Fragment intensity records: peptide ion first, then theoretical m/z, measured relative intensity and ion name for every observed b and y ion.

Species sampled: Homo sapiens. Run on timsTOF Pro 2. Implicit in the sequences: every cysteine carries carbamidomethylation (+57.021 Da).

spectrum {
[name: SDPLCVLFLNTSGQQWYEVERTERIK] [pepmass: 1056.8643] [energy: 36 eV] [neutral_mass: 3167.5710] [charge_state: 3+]
m/z | INTENSITY | annotation
--- | --- | ---
573.23 | 100 | b5+
672.30 | 82 | b6+
785.39 | 13 | b7+
932.45 | 43 | b8+
1062.53 | 15 | y17++
1159.58 | 90 | b10+
1192.60 | 90 | y19++
1378.69 | 80 | y22++
}

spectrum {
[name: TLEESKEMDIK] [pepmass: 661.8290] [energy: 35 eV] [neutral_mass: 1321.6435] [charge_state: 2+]
m/z | INTENSITY | annotation
--- | --- | ---
215.14 | 74 | b2+
260.20 | 30 | y2+
344.18 | 38 | b3+
506.26 | 28 | y4+
635.31 | 57 | y5+
817.39 | 41 | b7+
850.43 | 48 | y7+
979.48 | 51 | y8+
1063.46 | 66 | b9+
1108.52 | 100 | y9+
1176.55 | 53 | b10+
}

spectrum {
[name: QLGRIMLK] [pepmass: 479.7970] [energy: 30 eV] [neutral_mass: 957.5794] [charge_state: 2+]
m/z | INTENSITY | annotation
--- | --- | ---
260.20 | 100 | y2+
391.24 | 48 | y3+
455.27 | 57 | b4+
504.32 | 46 | y4+
568.36 | 21 | b5+
660.42 | 43 | y5+
699.40 | 55 | b6+
717.44 | 85 | y6+
812.48 | 29 | b7+
830.53 | 33 | y7+
}

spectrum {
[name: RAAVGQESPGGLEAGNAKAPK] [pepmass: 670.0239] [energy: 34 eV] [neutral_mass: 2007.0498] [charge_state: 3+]
m/z | INTENSITY | annotation
--- | --- | ---
244.17 | 45 | y2+
292.17 | 9 | b6++
315.20 | 49 | y3+
356.69 | 59 | b7++
378.72 | 57 | y8++
398.25 | 70 | b4+
400.21 | 55 | b8++
443.24 | 59 | y9++
448.73 | 53 | b9++
455.27 | 52 | b5+
477.24 | 62 | b10++
499.79 | 43 | y10++
505.75 | 51 | b11++
514.33 | 25 | y5+
556.81 | 43 | y12++
562.30 | 55 | b12++
583.33 | 47 | b6+
605.33 | 100 | y13++
626.82 | 65 | b13++
628.38 | 29 | y6+
648.85 | 63 | y14++
685.40 | 50 | y7+
690.85 | 57 | b15++
712.37 | 98 | b7+
713.37 | 49 | y15++
756.44 | 71 | y8+
783.39 | 35 | b17++
799.41 | 38 | b8+
882.95 | 42 | b19++
885.48 | 60 | y9+
896.46 | 33 | b9+
926.48 | 10 | y20++
953.48 | 26 | b10+
998.56 | 33 | y10+
1010.50 | 62 | b11+
1055.58 | 22 | y11+
1112.61 | 64 | y12+
1123.59 | 27 | b12+
1209.66 | 38 | y13+
1252.63 | 19 | b13+
1296.69 | 5 | y14+
1425.73 | 5 | y15+
}

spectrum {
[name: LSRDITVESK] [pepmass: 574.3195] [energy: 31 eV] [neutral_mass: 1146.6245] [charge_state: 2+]
m/z | INTENSITY | annotation
--- | --- | ---
234.14 | 79 | y2+
363.19 | 64 | y3+
462.26 | 65 | y4+
472.25 | 67 | b4+
563.30 | 57 | y5+
585.34 | 50 | b5+
686.38 | 54 | b6+
785.45 | 17 | b7+
791.41 | 33 | y7+
914.49 | 85 | b8+
1001.53 | 100 | b9+
}

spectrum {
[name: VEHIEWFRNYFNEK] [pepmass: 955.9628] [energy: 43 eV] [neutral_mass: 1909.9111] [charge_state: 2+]
m/z | INTENSITY | annotation
--- | --- | ---
366.18 | 38 | b3+
390.20 | 100 | y3+
537.27 | 95 | y4+
608.30 | 58 | b5+
941.45 | 56 | b7+
1545.75 | 23 | y11+
}

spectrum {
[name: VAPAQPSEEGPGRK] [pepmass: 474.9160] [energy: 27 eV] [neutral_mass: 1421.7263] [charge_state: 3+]
m/z | INTENSITY | annotation
--- | --- | ---
257.66 | 67 | y5++
303.21 | 40 | y2+
322.18 | 49 | y6++
339.20 | 33 | b4+
360.24 | 11 | y3+
457.29 | 58 | y4+
478.74 | 95 | y9++
514.31 | 33 | y5+
542.77 | 69 | y10++
626.82 | 81 | y12++
643.35 | 36 | y6+
662.34 | 72 | y13++
772.39 | 100 | y7+
859.43 | 47 | y8+
956.48 | 62 | y9+
}